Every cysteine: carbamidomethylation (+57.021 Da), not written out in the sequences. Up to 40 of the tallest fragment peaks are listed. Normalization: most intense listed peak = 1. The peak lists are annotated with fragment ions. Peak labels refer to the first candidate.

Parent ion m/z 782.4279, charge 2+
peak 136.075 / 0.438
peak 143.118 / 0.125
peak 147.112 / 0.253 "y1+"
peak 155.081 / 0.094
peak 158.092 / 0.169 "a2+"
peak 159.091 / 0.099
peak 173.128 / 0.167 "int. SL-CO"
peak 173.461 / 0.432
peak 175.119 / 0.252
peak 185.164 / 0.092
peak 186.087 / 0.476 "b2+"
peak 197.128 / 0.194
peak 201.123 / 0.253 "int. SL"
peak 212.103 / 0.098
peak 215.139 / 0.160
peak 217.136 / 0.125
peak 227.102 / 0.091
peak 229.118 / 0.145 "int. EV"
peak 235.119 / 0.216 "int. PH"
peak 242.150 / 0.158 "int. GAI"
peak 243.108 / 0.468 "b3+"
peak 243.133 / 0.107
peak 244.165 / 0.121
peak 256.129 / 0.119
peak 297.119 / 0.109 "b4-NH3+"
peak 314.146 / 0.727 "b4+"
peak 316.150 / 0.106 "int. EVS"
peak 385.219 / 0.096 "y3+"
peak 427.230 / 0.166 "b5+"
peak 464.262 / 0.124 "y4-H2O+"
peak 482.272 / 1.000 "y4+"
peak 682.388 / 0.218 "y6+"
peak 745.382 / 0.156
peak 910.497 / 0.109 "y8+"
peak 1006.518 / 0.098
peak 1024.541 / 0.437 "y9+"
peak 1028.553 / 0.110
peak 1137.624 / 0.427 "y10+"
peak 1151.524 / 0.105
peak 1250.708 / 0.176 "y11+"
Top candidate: NAGAIINEVSLPHTK
Match probability: 0.99
Molecular formula: C68H114N20O22 | Monoisotopic mass: 1562.8417 Da | Explained intensity: 67% | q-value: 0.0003 | Order not shown by the fragments: N1-A2, E8-V9, S10-L11, H13-T14

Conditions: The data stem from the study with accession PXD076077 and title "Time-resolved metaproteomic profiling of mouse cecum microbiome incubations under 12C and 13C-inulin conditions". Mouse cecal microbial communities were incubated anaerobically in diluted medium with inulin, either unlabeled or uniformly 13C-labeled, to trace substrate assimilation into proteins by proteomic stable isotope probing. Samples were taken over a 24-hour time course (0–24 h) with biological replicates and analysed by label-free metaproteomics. The sample was digested using trypsin. Mass spectrometer: Orbitrap Fusion. Fragmentation method: HCD.